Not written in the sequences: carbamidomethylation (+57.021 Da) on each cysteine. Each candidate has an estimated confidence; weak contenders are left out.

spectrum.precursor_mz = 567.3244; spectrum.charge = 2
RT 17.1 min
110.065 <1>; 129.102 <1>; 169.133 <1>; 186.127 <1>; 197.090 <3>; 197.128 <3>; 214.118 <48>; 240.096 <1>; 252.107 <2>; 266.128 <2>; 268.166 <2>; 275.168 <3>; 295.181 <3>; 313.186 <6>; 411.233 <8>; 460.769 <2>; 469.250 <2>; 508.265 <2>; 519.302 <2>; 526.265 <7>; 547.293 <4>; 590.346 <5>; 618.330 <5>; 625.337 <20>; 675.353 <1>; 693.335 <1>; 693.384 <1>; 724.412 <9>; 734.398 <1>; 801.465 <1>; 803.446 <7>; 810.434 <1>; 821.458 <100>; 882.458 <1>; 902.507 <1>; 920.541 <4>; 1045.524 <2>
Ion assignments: 129.102: y1-H2O | 169.133: internal VP-CO | 186.127: a2 | 197.090: b2-NH3 | 197.128: internal VP | 214.118: b2 | 252.107: internal GGH | 275.168: y3 | 295.181: b3-H2O | 313.186: b3 | 411.233: y9^2 | 460.769: y10^2 | 469.250: y5 | 526.265: y6 | 547.293: internal PVVGGH | 625.337: y7 | 724.412: y8 | 821.458: y9 | 920.541: y10
Sequences that fit:
1. VNVPVVGGHAGK | firm, 99%
PTMs: none | Calculated monoisotopic mass: 1132.6353 Da | Precursor error: -0.9 ppm | Cleavages seen: 7 of 11 | Neutral mass: 1132.634 Da

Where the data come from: Sample origin: Cyprinus carpio. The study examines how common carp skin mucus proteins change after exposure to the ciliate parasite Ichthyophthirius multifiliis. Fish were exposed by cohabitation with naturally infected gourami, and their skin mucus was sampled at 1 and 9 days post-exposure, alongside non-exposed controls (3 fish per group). Sample details: material: skin mucus; treatment: Ichthyophthirius multifiliis exposure by cohabitation; time: 9 days post-exposure; group: exposed 9 days. Protein digestion was performed with trypsin. The mass spectrometer was TripleTOF 5600.